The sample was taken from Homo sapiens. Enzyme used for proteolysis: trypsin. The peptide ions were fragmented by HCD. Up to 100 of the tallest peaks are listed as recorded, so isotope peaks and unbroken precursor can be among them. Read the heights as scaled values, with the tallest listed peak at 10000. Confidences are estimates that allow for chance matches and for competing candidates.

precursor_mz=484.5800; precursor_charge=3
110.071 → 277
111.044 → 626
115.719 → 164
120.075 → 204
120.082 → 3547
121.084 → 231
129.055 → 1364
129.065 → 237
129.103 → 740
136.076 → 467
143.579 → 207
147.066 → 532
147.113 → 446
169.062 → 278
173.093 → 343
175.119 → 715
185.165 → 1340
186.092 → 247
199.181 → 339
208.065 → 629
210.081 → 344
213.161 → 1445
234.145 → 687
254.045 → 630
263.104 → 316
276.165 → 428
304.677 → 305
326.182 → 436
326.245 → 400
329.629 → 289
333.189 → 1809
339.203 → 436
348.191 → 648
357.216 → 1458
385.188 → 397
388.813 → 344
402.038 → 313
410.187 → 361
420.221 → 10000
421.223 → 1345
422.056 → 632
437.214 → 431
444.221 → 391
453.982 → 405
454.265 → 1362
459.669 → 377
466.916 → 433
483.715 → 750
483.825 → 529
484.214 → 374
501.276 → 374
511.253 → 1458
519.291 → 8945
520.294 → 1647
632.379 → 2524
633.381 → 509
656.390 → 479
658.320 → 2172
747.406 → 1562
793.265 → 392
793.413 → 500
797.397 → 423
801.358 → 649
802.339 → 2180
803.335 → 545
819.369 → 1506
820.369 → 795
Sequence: QKEGNFDIVSGTR via the M+1 peak
Confidence: fairly high
Not ruled out: none found
PTMs: none
Molecular formula: C61H99N19O22
Calculated mass: 1449.7212 Da
Matched intensity: 65%
Cleavages seen: 7 of 12
Protein: Dolichol-phosphate mannosyltransferase subunit 1 (DPM1, O60762)
Protein's organism: Homo sapiens
Residues whose order the peaks leave open: Q1-F6
Interpreted peaks:
420.221 → y4
519.291 → y5
120.082 → immonium F
632.379 → y6
802.339 → b7-NH3
333.189 → y3
520.294 → y5 M+1
747.406 → y7
819.369 → b7
357.216 → internal-IVSG
213.161 → internal-IV
421.223 → y4 M+1
185.165 → internal-IV-CO
820.369 → b7 M+1
175.119 → y1
801.358 → b7-H2O
633.381 → y6 M+1
276.165 → y2
501.276 → y5-H2O
410.187 → b7²⁺
263.104 → internal-FD
121.084 → immonium F M+1